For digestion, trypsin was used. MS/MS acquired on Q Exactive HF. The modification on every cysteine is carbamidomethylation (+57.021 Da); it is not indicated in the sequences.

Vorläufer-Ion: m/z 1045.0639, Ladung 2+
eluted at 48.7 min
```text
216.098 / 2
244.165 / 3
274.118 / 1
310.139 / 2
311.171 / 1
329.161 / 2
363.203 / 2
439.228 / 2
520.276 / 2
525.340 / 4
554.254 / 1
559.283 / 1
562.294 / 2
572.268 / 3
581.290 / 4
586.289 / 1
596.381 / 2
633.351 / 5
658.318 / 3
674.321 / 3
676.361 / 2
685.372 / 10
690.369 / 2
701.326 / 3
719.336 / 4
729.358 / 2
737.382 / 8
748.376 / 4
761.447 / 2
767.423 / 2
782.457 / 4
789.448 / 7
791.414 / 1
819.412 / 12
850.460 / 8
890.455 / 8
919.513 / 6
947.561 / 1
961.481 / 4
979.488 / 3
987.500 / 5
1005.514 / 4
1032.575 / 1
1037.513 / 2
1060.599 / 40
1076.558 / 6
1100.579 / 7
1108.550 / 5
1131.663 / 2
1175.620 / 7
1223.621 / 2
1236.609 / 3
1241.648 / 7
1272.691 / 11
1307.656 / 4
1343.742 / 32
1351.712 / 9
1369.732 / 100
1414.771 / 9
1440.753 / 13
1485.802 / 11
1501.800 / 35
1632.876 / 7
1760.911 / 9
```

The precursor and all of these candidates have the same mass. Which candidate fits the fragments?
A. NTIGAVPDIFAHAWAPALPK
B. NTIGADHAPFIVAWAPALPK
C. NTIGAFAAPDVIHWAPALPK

Option C, NTIGAFAAPDVIHWAPALPK. Matched b and y fragment ions: 8 for A, 8 for B and 12 for C.

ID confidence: almost certain
Marked peaks: b2+ = 216.098 | y2+ = 244.165 | b3-H2O+ = 311.171 | b5-H2O+ = 439.228 | y5+ = 525.340 | internal PDVIH = 562.294 | b6-H2O+ = 586.289 | y6+ = 596.381 | b7-NH3+ = 658.318 | b8-NH3+ = 729.358 | internal PDVIHW = 748.376 | y7+ = 782.457 | y8+ = 919.513 | y10+ = 1131.663 | b13+ = 1307.656 | y12+ = 1343.742 | y13+ = 1414.771 | y14+ = 1485.802 | y15+ = 1632.876